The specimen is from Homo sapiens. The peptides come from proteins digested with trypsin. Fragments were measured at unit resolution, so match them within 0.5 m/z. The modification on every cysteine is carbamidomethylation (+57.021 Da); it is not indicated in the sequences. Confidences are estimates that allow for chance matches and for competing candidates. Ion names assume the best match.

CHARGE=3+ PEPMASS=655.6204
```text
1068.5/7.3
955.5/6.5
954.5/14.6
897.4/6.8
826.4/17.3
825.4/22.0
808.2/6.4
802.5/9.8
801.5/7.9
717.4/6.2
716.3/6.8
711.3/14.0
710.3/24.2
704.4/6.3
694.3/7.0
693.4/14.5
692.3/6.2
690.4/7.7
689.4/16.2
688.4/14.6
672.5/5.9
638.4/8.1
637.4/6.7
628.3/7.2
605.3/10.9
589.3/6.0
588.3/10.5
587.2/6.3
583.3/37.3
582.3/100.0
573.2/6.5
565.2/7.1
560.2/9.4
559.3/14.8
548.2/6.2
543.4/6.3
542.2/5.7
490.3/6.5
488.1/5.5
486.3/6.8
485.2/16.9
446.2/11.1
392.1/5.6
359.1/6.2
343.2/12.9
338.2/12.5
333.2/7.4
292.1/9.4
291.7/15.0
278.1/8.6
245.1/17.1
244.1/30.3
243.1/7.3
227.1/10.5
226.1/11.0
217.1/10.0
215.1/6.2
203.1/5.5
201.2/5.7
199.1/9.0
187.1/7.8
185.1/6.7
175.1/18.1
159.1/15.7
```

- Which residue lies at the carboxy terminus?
  Arginine [R].

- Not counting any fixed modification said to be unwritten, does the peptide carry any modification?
  None.

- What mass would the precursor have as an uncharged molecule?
  M = (m/z − 1.00728) × 3 = 1963.839 Da.

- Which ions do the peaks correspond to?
  m/z 175.1: y1 +R
m/z 338.2: y2 +Y
m/z 485.2: y3 +F
m/z 243.1: y3(2+)
m/z 582.3: y4 +P
m/z 291.7: y4(2+)
m/z 710.3: y5 +Q
m/z 825.4: y6 +D
m/z 954.5: y7 +E
m/z 1068.5: y8 +N
m/z 244.1: b2 +WG
m/z 343.2: b3 +V
m/z 490.3: b4 +F
m/z 605.3: b5 +D
m/z 897.4: b7 +EY
m/z 628.3: b10(2+) +NED
m/z 565.2: y4-NH3
m/z 693.4: y5-NH3
m/z 226.1: b2-H2O
m/z 587.2: b5-H2O
m/z 716.3: b6-H2O
m/z 159.1: imm W
m/z 486.3: y3 M+1
m/z 583.3: y4 M+1
m/z 694.3: y5-NH3 M+1
m/z 711.3: y5 M+1
m/z 955.5: y7 M+1

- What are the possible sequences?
  WGVFDEYNEDQPFYR [99%]

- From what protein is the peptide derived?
  Calcium-activated chloride channel regulator 4 (CLCA4, Q14CN2), residues 162 to 176.